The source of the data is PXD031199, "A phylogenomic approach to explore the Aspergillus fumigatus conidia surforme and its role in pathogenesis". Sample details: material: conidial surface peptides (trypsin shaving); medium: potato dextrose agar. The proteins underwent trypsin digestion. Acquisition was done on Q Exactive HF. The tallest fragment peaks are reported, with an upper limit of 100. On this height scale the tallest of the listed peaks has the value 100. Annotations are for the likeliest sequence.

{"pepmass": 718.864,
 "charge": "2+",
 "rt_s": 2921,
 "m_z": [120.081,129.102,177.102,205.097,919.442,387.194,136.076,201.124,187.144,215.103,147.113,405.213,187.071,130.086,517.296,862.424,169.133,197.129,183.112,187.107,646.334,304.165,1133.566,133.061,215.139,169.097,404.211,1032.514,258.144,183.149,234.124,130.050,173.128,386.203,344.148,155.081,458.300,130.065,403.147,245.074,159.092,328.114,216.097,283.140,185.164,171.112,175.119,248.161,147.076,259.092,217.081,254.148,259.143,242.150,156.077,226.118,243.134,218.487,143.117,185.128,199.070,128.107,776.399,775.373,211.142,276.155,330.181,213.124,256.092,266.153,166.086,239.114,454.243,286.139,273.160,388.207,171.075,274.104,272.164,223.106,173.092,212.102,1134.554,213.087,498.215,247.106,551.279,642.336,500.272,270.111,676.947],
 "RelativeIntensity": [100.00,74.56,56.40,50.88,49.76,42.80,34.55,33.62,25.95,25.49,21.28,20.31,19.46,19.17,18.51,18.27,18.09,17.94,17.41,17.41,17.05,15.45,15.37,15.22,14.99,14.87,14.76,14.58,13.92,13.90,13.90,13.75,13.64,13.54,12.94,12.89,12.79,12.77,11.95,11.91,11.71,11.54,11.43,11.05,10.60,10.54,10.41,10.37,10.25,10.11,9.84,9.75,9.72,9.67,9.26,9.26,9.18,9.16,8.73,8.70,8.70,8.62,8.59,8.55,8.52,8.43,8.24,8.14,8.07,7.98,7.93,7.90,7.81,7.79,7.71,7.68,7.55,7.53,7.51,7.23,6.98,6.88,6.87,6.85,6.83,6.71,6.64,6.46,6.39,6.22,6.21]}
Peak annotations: 147.113 y1 +K, 276.155 y2 +E, 404.211 y3 +Q, 517.296 y4 +L, 646.334 y5 +E, 775.373 y6 +E, 862.424 y7 +S, 919.442 y8 +G, 1032.514 y9 +L, 1133.566 y10 +T, 205.097 b2 +GF, 304.165 b3 +V, 405.213 b4 +T, 129.102 y1-H2O, 130.086 y1-NH3, 258.144 y2-H2O, 386.203 y3-H2O, 500.272 y4-NH3, 177.102 a2, 256.092 GSE-H2O internal, 274.104 GSE internal, 403.147 GSEE internal, 120.081 imm F
Possible peptides:
1. GFVTLGSEELQEK (prob. 99%)
Modified residues: none
Elemental formula: C63H101N15O23
Calculated monoisotopic mass: 1435.7195 Da
Measured neutral mass: 1435.713 Da
Residues the ladder does not order: G1-F2